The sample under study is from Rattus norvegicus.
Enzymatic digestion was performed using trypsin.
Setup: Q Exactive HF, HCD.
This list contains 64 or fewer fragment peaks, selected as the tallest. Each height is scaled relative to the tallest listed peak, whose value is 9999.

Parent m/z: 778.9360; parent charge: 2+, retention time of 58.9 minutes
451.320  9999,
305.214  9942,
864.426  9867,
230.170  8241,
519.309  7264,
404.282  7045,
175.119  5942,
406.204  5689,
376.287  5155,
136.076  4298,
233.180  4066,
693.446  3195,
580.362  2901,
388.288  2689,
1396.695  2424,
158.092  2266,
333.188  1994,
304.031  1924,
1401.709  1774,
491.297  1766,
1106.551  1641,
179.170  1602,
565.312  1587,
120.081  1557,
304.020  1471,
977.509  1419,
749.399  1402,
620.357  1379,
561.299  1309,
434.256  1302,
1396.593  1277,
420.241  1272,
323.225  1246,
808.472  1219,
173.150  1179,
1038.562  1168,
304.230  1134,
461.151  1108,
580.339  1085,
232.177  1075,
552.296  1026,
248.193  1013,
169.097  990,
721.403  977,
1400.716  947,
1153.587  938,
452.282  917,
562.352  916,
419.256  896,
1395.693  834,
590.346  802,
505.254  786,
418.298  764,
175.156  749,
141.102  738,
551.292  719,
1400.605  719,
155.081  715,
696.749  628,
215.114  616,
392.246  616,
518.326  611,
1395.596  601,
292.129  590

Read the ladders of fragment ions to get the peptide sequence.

A neutral mass of 1555.857 Da follows from the precursor at m/z 778.9360 with charge 2+.

y series from the C-terminal end, starting value H2O + H+ (19.018):
y1 451.320: +432.302 = K(+304.21)
y2 580.362: +129.042 = E
y3 693.446: +113.084 = L/I
y4 808.472: +115.026 = D
y6 1038.562: +230.090 = a gap that fits E + T, or M + V (order open)
y7 1153.587: +115.025 = D
MH+ - last y ion: 403.28 = V with the terminal +304.21

With a proton (1.007) as the starting point, the b ladder from the N-terminus reads:
b1 404.282: +403.275 = V with the terminal +304.21
b2 519.309: +115.027 = D
b3 620.357: +101.048 = T
b4 749.399: +129.042 = E
b5 864.426: +115.027 = D
b6 977.509: +113.083 = L/I
b7 1106.551: +129.042 = E
From: last b ion; to: whole peptide (MH+ - H2O); difference: 432.30 = K(+304.21)

The matching sequence is (+304.21)-VDTEDIEK(+304.21), which has a calculated mass of 1555.859 Da. The masses do not tell L from I, so that choice is not read from the ladders.

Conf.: near certain
Explained peaks: 305.21: intact tag, 376.29: a1, 404.28: b1, 451.32: y1, 461.15: internal DTED, 519.31: b2, 562.35: y2-H2O, 580.36: y2, 620.36: b3, 693.45: y3, 721.40: a4, 749.40: b4, 808.47: y4, 864.43: b5, 977.51: b6, 1038.56: y6, 1106.55: b7, 1153.59: y7